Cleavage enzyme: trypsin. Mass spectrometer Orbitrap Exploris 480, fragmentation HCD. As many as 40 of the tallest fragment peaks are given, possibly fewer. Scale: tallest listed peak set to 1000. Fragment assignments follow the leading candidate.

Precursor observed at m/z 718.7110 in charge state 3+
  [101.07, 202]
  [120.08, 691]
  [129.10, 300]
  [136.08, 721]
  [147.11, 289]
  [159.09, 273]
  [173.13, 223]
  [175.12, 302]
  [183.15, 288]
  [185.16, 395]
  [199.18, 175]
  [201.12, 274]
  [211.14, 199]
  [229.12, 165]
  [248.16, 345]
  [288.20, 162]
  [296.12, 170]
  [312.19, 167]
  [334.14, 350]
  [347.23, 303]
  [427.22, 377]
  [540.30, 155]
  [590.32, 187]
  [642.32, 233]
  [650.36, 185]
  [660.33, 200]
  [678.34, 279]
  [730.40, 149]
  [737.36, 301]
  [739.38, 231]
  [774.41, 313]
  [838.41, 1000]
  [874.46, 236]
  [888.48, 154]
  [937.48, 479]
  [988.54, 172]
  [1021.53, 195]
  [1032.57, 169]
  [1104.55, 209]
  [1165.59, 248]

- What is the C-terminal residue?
  K, lysine.

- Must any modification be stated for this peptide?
  Yes, it bears oxidation on M15.

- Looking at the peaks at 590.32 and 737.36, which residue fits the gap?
  That is a gap of 147.04, so it matches methionine (M) with oxidation (residue mass 147.04).

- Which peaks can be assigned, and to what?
  - 147.11: y1 +K
- 248.16: y2 +T
- 347.23: y3 +V
- 590.32: y5 +GW
- 737.36: y6 +M[Oxidation]
- 838.41: y7 +T
- 937.48: y8 +V
- 1165.59: y10 +DL
- 678.34: b7
- 888.48: b9 +PL
- 1104.55: b11 +TD
- 129.10: y1-H2O
- 774.41: y7-CH4SO
- 334.14: b3-H2O
- 660.33: b7-H2O
- 173.13: int(TV-CO)
- 183.15: int(IP-CO)
- 201.12: int(TV)
- 211.14: int(IP)
- 229.12: int(DL)
- 312.19: int(PLT)
- 427.22: int(PLTD)
- 540.30: int(PLTDL)
- 136.08: immonium Y
- 159.09: immonium W

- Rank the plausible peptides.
  YSTVGGIPLTDLVTM[Oxidation]GWVTK
Probability correct: 99%
Also possible: n/a

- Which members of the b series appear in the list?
  b7, b9 and b11.